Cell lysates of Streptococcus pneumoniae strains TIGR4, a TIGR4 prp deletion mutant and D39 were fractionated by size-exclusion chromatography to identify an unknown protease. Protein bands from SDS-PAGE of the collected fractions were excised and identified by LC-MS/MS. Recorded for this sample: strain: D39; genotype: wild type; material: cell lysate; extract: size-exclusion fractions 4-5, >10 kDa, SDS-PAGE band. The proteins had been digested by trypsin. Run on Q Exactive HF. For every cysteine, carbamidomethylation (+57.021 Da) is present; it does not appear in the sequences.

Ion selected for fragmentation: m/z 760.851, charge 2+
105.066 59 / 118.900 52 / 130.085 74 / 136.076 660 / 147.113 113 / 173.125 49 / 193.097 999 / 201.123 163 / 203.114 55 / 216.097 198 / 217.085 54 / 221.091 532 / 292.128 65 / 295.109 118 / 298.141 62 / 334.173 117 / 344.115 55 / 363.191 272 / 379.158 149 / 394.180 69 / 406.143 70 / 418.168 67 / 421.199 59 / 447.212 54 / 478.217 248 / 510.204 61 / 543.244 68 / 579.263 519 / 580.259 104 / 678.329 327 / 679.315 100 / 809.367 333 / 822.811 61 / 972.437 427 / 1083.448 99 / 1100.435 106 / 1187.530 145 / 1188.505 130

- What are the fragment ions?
  - y1-NH3, 130.085
- Imm-Y, 136.076
- y1, 147.113
- a2, 193.097
- int(LS), 201.123
- int(SQ), 216.097
- b2, 221.091
- int(QY), 292.128
- int(YM), 295.109
- b3, 334.173
- y3, 363.191
- int(YMV), 394.180
- y4, 478.217
- int(SQYM), 510.204
- y5, 579.263
- y6, 678.329
- y7, 809.367
- y8, 972.437
- y9-NH3, 1083.448
- y10, 1187.530

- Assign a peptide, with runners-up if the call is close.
  GYLSQYMVTDSEK (prob. 0.99)

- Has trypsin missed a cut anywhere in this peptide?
  None were missed.

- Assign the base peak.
  mz=193.097; ion=a2; description=the first 2 residues (GY), charge 1+, minus CO

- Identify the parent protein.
  Chaperonin GroEL (groEL, Q04IQ3, Streptococcus pneumoniae), residues 196 to 208.